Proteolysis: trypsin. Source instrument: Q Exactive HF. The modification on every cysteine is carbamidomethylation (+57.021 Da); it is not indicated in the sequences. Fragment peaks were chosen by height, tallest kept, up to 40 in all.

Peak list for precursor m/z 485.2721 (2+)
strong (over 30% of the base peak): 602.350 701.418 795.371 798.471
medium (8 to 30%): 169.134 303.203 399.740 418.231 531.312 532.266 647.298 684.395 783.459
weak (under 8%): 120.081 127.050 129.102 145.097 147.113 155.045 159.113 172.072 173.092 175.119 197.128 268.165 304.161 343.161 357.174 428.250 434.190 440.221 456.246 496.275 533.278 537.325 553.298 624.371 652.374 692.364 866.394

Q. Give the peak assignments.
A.
147.113,y1 +K
303.203,y3 +GV
418.231,y4 +D
531.312,y5 +I
602.350,y6 +A
701.418,y7 +V
798.471,y8 +P
399.740,y8^2
172.072,b2 +GN
129.102,y1-H2O
684.395,y7-NH3
155.045,b2-NH3
169.134,int PV-CO
197.128,int PV
268.165,int PVA
357.174,int AIDG
496.275,int PVAID
553.298,int PVAIDG

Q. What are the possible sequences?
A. GNPVAIDGVK
Est. probability: 99%

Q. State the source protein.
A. argininosuccinate synthase (PPAR00522_LOCUS6991, A0A7S0YDN8, Polytomella parva), residues 269 to 278; the same sequence is also encoded elsewhere (other genes: 1).

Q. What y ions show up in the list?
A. y1, y3, y4, y5, y6, y7 and y8.